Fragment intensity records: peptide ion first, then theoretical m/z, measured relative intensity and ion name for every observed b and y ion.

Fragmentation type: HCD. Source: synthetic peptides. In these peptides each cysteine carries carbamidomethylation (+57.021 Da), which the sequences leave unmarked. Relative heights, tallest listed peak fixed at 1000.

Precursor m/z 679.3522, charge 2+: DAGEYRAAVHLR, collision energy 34
175.119/577 y1+
187.071/128 b2+
244.093/81 b3+
288.203/75 y2+
373.135/55 b4+
425.262/69 y3+
493.288/343 y8++
524.330/46 y4+
535.754/150 b10++
586.320/41 y10++
592.296/38 b11++
595.367/87 y5+
621.839/1000 y11++
666.405/188 y6+
692.300/37 b6+
834.374/36 b8+
933.442/165 b9+
1070.501/70 b10+
1183.585/73 b11+

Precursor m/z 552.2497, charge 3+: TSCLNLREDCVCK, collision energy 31
147.113/136 y1+
189.087/194 b2+
307.143/169 y2+
349.118/20 b3+
406.212/22 y3+
483.710/43 y7++
540.252/117 y8++
545.253/26 b9++
566.242/57 y4+
597.274/296 y9++
653.816/529 y10++
733.831/1000 y11++
777.347/631 y12++

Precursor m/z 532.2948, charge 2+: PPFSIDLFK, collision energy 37
147.113/1000 y1+
195.113/61 b2+
294.181/808 y2+
342.181/161 b3+
407.265/578 y3+
429.213/217 b4+
483.768/400 y8++
522.292/689 y4+
635.376/179 y5+
657.324/792 b6+
722.408/656 y6+
770.408/254 b7+
869.477/703 y7+
966.529/382 y8+

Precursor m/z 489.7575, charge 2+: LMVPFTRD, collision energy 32
245.132/496 b2+
290.146/6 y2+
318.161/251 y5++
344.200/20 b3+
367.695/19 y6++
391.194/33 y3+
423.239/2 b7++
538.262/91 y4+
635.315/1000 y5+
734.383/225 y6+
865.424/48 y7+

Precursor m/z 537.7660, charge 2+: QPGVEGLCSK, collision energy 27
147.113/132 y1+
226.119/14 b2+
234.145/148 y2+
347.165/12 y6++
394.175/200 y3+
425.210/41 y8++
473.737/74 y9++
507.260/63 y4+
564.281/1000 y5+
693.324/940 y6+
792.392/18 y7+
849.413/288 y8+

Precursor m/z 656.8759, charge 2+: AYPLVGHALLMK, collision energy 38
147.113/671 y1+
235.108/309 b2+
278.153/473 y2+
332.160/229 b3+
356.712/134 y6++
385.223/146 y7++
391.237/168 y3+
434.757/146 y8++
491.299/155 y9++
504.321/345 y4+
539.826/426 y10++
712.417/292 y6+
769.439/1000 y7+
868.507/942 y8+
981.591/385 y9+
1078.644/311 y10+

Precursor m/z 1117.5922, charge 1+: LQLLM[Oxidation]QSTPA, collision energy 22
355.234/15 b3+
468.318/22 b4+
503.246/18 y5+
615.353/101 b5+
650.281/82 y6+
743.412/211 b6+
763.365/36 y7+
830.444/182 b7+
876.450/56 y8+
931.492/1000 b8+
1004.508/8 y9+
1028.544/14 b9+

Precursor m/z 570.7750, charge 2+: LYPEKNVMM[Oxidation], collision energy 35
166.053/1000 y1+
277.155/166 b2+
297.094/488 y2+
396.162/49 y3+
432.701/762 y7++
510.205/82 y4+
514.233/11 y8++
638.300/389 y5+
745.388/11 b6+
767.343/294 y6+
844.456/12 b7+
864.395/621 y7+
1027.459/9 y8+

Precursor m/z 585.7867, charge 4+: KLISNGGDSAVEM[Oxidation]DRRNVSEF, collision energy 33
166.086/329 y1+
242.186/67 b2+
278.676/17 b5++
295.129/13 y2+
307.187/82 b6++
335.698/14 b7++
355.270/214 b3+
393.211/14 b8++
436.727/27 b9++
442.302/81 b4+
454.241/179 y7++
466.554/16 y11+++
511.754/16 y8++
556.345/37 b5+
585.272/51 y9++
586.301/1000 b12++
613.367/45 b6+
649.793/276 y10++
670.388/63 b7+
699.328/729 y11++
700.320/243 y19+++
725.687/33 b20+++
734.846/362 y12++
751.373/34 y6+
778.362/428 y13++
785.415/125 b8+
795.383/34 b15++
835.876/174 y14++
864.386/64 y15++
872.447/46 b9+
892.897/42 y16++
907.474/23 y7+
943.484/24 b10+